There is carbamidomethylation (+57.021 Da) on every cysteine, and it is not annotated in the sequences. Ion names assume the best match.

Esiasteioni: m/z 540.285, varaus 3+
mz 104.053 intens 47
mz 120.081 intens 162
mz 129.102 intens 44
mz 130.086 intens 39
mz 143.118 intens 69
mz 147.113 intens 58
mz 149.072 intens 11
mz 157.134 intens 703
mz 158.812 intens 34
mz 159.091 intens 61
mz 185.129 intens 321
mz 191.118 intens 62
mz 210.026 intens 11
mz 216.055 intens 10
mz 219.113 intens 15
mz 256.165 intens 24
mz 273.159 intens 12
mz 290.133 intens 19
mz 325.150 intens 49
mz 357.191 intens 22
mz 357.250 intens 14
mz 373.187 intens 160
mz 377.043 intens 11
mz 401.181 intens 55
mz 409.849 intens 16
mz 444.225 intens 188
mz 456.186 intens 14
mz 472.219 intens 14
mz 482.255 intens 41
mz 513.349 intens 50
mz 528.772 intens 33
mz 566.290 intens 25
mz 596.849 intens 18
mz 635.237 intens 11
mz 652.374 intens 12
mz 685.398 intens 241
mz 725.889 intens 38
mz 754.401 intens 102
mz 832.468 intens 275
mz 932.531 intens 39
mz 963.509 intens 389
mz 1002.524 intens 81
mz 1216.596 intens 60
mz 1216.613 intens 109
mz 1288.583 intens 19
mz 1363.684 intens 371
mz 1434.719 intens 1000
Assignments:
- y1 +K, 147.11
- y3 +PL, 357.25
- y4 +R, 513.35
- y6 +GD, 685.40
- y7 +F, 832.47
- y8 +M, 963.51
- y8 2+, 482.26
- y11 +N(-nh3)GV, 1216.61
- y12 +F, 1363.68
- y13 +A, 1434.72
- b2 +AL, 185.13
- b3 +A, 256.17
- y1-H2O, 129.10
- y1-NH3, 130.09
- a2, 157.13
- internal AF-CO, 191.12
- internal AF, 219.11
- internal FN(-nh3)GV, 401.18
- imm. M, 104.05
- imm. F, 120.08
Top hit: ALAFN(-nh3)GVMFGDRPLK
Reliability: 70%

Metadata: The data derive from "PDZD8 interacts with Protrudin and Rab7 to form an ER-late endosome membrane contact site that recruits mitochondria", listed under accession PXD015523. Sample source (organism): Homo sapiens. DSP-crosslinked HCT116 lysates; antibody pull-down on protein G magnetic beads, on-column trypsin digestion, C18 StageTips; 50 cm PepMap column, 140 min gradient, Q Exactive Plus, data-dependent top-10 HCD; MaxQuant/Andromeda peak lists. Sample conditions: strain: HCT116; material: cells; treatment: DSP crosslinking; extract: immunoprecipitation, on-bead tryptic digest. Peptides were produced with trypsin as the protease. Data acquired on Q Exactive Plus. Charge deconvolution was applied to those fragments whose charge was readable.